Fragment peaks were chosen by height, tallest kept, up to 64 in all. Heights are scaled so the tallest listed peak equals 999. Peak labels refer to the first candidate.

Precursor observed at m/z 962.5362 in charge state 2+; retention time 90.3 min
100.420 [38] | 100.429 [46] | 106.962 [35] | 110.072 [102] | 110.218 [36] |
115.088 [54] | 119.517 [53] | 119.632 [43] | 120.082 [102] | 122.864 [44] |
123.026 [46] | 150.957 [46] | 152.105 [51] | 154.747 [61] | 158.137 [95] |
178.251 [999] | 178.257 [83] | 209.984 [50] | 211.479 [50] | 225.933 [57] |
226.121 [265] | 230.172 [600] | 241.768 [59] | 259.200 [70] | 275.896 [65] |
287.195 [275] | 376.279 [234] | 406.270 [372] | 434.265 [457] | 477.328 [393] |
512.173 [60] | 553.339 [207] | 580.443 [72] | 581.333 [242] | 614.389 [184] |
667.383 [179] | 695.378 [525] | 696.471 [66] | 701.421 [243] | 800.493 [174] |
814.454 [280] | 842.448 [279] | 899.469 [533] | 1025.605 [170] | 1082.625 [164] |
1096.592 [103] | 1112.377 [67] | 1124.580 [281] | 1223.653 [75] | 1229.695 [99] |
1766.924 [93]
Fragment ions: y1 = 376.279, y2 = 477.328, y3 = 614.389, y4 = 701.421, y5 = 800.493, y7 = 1025.605, y8 = 1082.625, y9 = 1229.695, b1 = 287.195, b2 = 434.265, b3 = 581.333, b4 = 695.378, b5 = 842.448, b6 = 899.469, b8 = 1124.580, b9 = 1223.653, a1 = 259.200, a2 = 406.270, a3 = 553.339, a4 = 667.383, a5 = 814.454, a8 = 1096.592, int PQ = 226.121, immonium H = 110.072, immonium F = 120.082, cleaved tag = 230.172
Potential peptides:
1. [+229.1629]-GFFNFGPQVSHTK[+229.1629]	99%
Chemical formula: C85[13C]8H136N20[15N]2O22
Theoretical neutral mass: 1923.0409 Da
Matched intensity: 74%
Backbone bonds with an ion: 11 of 12
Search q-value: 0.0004
Order not shown by the fragments: P7-Q8

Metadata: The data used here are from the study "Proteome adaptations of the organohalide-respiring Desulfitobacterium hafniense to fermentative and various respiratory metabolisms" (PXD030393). The biological material was derived from Desulfitobacterium hafniense DCB-2. Recorded for this sample: strain: DCB-2; material: cells; extract: OFF-Gel peptide fraction; fraction: 12. Proteins were cut into peptides with trypsin. Instrument = Orbitrap Fusion Lumos; fragmentation = HCD.